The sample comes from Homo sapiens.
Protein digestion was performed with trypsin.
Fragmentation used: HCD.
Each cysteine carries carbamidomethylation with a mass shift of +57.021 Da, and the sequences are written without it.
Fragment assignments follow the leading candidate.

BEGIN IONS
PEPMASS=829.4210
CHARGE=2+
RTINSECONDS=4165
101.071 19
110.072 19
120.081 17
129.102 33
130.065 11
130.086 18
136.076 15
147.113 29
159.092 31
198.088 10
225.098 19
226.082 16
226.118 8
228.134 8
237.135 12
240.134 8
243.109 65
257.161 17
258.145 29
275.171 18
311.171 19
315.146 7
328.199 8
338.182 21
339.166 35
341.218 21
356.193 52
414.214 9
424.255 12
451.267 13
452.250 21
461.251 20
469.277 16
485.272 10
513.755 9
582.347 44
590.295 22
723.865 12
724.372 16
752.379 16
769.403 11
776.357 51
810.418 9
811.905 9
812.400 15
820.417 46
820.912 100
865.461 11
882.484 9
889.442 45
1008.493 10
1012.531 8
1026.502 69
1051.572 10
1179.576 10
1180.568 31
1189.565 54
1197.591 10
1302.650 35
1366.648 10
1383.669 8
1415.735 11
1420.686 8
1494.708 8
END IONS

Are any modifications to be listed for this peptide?
No modification to report.

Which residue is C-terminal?
K = lysine.

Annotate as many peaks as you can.
147.113 [y1]; 275.171 [y2]; 461.251 [y3]; 590.295 [y4]; 776.357 [y6]; 889.442 [y7]; 1026.502 [y8]; 513.755 [y8^2]; 1189.565 [y9]; 1302.650 [y10]; 1415.735 [y11]; 243.109 [b2]; 356.193 [b3]; 469.277 [b4]; 769.403 [b6]; 882.484 [b7]; 1197.591 [b10]; 1383.669 [b11]; 129.102 [y1-H2O]; 130.086 [y1-NH3]; 257.161 [y2-H2O]; 258.145 [y2-NH3]; 1008.493 [y8-H2O]; 225.098 [b2-H2O]; 226.082 [b2-NH3]; 338.182 [b3-H2O]; 339.166 [b3-NH3]; 451.267 [b4-H2O]; 452.250 [b4-NH3]; 752.379 [b6-NH3]; 865.461 [b7-NH3]; 1179.576 [b10-H2O]; 1180.568 [b10-NH3]; 1366.648 [b11-NH3]; 1494.708 [b12-NH3]; 101.071 [a1]; 328.199 [a3]; 820.417 [precursor-H2O^2]; 820.912 [precursor-NH3^2]; 228.134 [internal-NI]; 315.146 [internal-WQ]; 341.218 [internal-NIL]; 414.214 [internal-LYH]; 110.072 [Imm-H]; 136.076 [Imm-Y]; 159.092 [Imm-W]

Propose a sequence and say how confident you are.
QNILYHLGEEWQK, 99%

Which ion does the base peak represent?
The peak at m/z 820.912 belongs to precursor-NH3^2, i.e. the whole peptide after loss of ammonia.

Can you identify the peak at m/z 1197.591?
The identity of the m/z 1197.591 peak is b10: the first 10 residues (QNILYHLGEE), charge 1+.

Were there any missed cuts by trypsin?
The peptide contains none.